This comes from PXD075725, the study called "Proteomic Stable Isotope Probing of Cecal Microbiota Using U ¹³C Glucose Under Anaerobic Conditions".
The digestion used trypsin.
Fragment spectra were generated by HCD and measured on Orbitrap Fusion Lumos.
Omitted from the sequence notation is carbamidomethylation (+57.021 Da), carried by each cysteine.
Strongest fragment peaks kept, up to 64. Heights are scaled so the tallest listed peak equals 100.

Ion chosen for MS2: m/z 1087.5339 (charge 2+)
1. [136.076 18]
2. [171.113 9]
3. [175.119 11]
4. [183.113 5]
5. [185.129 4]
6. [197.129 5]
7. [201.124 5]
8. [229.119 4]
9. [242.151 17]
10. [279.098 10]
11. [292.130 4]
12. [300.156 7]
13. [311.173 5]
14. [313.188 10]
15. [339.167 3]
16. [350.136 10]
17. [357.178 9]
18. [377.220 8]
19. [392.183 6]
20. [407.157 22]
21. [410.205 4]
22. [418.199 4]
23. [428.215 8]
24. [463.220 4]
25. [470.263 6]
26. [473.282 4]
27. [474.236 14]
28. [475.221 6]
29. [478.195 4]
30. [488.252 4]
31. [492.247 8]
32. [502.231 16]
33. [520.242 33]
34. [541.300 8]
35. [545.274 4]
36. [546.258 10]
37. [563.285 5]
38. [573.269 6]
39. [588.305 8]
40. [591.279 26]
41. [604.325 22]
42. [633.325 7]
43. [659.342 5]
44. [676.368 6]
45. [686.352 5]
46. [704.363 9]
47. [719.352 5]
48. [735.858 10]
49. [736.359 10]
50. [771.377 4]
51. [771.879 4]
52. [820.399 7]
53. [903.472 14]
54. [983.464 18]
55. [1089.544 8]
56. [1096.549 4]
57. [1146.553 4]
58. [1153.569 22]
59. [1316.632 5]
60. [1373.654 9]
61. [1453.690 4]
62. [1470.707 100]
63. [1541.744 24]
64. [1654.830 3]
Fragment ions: 136.076 (imm(Y)), 171.113 (b2), 175.119 (y1), 185.129 (int. IA), 201.124 (int. DI-CO), 229.119 (int. DI), 242.151 (b3), 279.098 (int. YD), 292.130 (int. GAY), 300.156 (int. DIA), 350.136 (int. AYD), 392.183 (int. YDI), 407.157 (int. GAYD), 463.220 (int. AYDI), 473.282 (y4), 488.252 (int. PGYGI), 492.247 (a5), 502.231 (b5-H2O), 520.242 (b5), 604.325 (y5), 633.325 (b6), 676.368 (a7), 686.352 (b7-H2O), 704.363 (b7), 719.352 (y6), 735.858 (y13²⁺), 736.359 (y13²⁺+i), 771.377 (y14²⁺), 771.879 (y14²⁺+i), 820.399 (y7), 983.464 (y8), 1096.549 (y9), 1153.569 (y10), 1316.632 (y11), 1373.654 (y12), 1453.690 (y13-NH3), 1470.707 (y13), 1541.744 (y14), 1654.830 (y15)
Candidates: {"LGAYDIAPGYGIYTDMNAIR": "fairly confident, 90%", "LGAYDIAPGYGLYTDMNAIR": "doubtful, 10%"}
Modifications: none | Elemental formula: C98H148N24O30S | Precursor neutral mass: 2173.053 Da | Order taken from the database: L1-G2, Y4-D5, N17-I19